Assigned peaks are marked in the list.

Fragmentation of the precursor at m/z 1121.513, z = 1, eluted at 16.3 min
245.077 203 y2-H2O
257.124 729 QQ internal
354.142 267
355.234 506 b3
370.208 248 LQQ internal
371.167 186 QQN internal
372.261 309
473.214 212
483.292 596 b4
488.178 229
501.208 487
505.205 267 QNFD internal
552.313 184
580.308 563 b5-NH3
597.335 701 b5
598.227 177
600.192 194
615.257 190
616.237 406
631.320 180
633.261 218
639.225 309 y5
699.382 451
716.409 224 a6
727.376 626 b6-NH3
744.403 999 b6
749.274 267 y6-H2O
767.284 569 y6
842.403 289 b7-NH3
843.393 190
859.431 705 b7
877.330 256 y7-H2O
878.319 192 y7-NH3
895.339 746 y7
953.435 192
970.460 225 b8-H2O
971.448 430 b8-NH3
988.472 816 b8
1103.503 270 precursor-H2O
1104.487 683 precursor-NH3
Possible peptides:
1. LLQQNFDED: 0.99
Theoretical neutral mass: 1120.5037 Da
Backbone bonds with an ion: 7 of 8
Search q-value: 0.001
Source protein: UV excision repair protein RAD23 homolog B (RAD23B, P54727)
Organism: Homo sapiens
Order not shown by the fragments: none

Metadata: The sample under study is from Homo sapiens. Experimental condition: strain: A375; material: melanoma cells; genotype: wild type; extract: MHC class I immunopeptides (mild acid elution); method: Orbitrap Astral, data dependent acquisition. Sample preparation did not include digestion with a protease. The technique used to fragment the peptides was HCD.